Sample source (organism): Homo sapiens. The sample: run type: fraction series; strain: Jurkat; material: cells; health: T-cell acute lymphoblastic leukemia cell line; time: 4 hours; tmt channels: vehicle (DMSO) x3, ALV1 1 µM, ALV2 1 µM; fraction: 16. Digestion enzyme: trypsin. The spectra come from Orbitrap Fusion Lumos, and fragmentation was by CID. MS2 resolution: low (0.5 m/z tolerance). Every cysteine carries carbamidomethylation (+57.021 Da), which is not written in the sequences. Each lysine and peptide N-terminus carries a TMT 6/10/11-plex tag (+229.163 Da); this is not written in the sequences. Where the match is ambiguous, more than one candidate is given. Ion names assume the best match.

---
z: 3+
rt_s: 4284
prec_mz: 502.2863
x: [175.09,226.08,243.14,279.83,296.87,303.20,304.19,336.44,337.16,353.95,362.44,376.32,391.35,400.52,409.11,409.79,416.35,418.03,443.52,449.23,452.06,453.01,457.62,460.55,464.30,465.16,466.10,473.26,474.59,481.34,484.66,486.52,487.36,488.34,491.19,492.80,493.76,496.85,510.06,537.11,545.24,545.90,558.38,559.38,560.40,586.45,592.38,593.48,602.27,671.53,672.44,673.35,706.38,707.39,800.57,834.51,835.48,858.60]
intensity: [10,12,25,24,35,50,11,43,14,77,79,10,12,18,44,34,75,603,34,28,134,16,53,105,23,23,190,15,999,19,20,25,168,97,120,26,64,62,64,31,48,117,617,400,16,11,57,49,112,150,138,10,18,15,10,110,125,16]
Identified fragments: y5++ at 279.83, y2+ at 303.20, y6++ at 336.44, y3+ at 416.35, b5++ at 418.03, b2+ at 464.30, b6++ at 474.59, y4+ at 487.36, b7++ at 510.06, y5+ at 558.38, b3+ at 592.38, b9++ at 602.27, y6+ at 671.53, b5+ at 834.51
Suggested sequence: SFQNQIAAIQR 0.99
Molecular formula: C63[13C]4H110N19[15N]O19
Theoretical neutral mass: 1503.8361 Da
Precursor mass error: +0.7 ppm
Share of listed intensity explained: 56%
Cleavages seen: 7 of 10
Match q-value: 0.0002
From protein: Integrator complex subunit 1 (INTS1, Q8N201)
Residues whose order the peaks leave open: S1-F2, N4-Q5, Q10-R11